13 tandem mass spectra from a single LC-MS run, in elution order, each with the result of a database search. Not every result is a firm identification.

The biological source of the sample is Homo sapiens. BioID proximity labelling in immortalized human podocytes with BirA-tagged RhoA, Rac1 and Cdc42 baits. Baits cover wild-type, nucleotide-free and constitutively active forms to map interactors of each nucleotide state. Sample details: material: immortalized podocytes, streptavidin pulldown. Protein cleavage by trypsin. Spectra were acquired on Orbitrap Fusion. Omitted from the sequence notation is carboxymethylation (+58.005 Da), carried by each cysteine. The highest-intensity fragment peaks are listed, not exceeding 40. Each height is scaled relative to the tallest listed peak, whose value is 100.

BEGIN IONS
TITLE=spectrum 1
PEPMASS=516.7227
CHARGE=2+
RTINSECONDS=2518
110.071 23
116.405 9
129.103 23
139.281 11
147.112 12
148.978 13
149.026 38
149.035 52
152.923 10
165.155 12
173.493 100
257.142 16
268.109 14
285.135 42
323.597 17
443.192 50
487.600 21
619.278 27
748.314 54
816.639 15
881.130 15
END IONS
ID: NPDSHGYDK, moderate
Observed mass: 1031.431 Da
Ions assigned:
  147.112 y1 +K
  619.278 y5
  129.103 y1-H2O
  110.071 imm H

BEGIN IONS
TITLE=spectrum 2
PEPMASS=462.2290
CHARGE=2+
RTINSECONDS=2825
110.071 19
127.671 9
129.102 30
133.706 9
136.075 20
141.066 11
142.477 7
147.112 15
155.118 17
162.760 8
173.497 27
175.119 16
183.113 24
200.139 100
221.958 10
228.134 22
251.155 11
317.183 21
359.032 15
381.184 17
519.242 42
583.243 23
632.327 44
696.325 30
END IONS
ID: NLISDSM[Oxidation]K, moderate
Observed mass: 922.443 Da
Ions assigned:
  147.112 y1 +K
  381.184 y3 +SM[Oxidation]
  583.243 y5 +SD
  696.325 y6 +I
  228.134 b2 +NL
  129.102 y1-H2O
  317.183 y3-CH4SO
  519.242 y5-CH4SO
  632.327 y6-CH4SO
  200.139 a2

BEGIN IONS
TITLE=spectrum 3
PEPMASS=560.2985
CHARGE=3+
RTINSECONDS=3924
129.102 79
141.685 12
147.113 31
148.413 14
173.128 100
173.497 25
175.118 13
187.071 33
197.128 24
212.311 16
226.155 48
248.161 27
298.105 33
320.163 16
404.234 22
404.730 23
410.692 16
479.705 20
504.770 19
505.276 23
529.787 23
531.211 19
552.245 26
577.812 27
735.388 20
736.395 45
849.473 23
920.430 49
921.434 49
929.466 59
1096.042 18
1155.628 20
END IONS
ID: unidentified
Observed mass: 1677.874 Da

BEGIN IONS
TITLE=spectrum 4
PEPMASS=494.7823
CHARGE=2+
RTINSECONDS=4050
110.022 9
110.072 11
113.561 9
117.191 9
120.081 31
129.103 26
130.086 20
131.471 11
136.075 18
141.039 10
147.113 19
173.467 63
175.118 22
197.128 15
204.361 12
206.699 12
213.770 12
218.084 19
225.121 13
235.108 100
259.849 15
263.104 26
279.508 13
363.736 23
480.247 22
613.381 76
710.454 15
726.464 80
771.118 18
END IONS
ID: FDLNKPVR, low
Observed mass: 987.550 Da
Ions assigned:
  175.118 y1 +R
  613.381 y5
  726.464 y6 +L
  363.736 y6 2+
  263.104 b2 +FD
  235.108 a2
  197.128 internal PV
  120.081 imm F

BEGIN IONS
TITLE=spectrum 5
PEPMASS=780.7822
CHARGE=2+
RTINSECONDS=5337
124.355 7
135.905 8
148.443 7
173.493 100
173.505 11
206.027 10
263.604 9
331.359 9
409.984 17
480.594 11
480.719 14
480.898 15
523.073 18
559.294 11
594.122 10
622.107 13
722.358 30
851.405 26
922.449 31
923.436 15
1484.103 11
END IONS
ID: unknown
Observed mass: 1559.550 Da

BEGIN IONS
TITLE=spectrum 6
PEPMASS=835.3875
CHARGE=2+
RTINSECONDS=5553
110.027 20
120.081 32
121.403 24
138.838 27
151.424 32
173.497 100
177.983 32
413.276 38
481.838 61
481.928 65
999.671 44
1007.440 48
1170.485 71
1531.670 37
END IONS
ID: ALLAMYTNQAEQCR, low
Observed mass: 1668.760 Da
Ions assigned:
  1007.440 y8
  1170.485 y9 +Y

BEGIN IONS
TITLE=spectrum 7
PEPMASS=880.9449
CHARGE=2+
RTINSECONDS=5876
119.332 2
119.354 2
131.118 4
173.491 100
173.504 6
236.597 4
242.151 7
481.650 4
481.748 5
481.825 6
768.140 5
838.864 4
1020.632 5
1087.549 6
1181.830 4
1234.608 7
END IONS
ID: IQEGVFDINNEANGIK, low
Observed mass: 1759.875 Da
Ions assigned:
  1087.549 y10
  1234.608 y11 +F
  242.151 b2 +IQ

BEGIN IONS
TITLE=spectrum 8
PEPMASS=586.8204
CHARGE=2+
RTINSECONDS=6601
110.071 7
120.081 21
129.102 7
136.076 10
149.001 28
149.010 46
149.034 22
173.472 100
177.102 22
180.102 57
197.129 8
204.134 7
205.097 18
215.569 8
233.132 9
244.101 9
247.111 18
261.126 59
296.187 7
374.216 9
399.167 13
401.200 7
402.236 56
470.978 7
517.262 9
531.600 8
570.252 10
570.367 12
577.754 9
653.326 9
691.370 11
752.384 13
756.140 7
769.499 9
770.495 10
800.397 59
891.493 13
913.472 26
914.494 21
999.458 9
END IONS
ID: no confident match
Observed mass: 1171.626 Da

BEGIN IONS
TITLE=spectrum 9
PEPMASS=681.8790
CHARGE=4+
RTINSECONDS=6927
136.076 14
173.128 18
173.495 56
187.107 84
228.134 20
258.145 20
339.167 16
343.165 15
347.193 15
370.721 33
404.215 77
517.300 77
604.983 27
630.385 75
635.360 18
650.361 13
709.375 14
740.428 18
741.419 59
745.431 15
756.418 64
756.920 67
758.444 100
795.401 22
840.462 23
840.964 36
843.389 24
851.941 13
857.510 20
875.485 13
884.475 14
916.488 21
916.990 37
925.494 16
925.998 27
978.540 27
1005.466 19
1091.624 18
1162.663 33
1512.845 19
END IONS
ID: no confident match
Observed mass: 2723.487 Da

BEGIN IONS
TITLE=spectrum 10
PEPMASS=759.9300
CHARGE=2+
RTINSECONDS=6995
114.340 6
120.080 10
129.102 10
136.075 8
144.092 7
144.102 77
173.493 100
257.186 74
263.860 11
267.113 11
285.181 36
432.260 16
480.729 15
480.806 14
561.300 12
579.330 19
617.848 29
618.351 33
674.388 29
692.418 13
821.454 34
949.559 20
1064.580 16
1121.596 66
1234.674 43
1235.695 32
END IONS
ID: no peptide assigned
Observed mass: 1517.845 Da

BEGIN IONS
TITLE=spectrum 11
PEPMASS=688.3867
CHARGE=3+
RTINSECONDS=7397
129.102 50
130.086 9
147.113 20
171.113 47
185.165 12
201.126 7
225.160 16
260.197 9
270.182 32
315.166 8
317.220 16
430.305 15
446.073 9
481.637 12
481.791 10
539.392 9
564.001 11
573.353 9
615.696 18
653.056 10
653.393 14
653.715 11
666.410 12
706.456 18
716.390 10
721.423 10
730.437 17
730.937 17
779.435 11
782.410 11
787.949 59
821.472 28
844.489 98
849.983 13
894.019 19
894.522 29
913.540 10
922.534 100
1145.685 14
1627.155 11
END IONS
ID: no confident match
Observed mass: 2062.138 Da

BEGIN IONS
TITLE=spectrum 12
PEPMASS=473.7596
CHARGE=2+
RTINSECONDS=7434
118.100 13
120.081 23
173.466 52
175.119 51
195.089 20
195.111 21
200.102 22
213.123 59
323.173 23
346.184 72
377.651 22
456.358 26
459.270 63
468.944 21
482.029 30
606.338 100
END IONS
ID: no reliable match
Observed mass: 945.505 Da

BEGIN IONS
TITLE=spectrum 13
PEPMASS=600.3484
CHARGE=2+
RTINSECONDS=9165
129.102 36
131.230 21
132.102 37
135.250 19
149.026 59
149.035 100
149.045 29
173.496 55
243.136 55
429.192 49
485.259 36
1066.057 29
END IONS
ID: ELIEIISGAAAL, moderate
Observed mass: 1198.682 Da
Ions assigned:
  132.102 y1 +L
  243.136 b2 +EL
  485.259 b4 +IE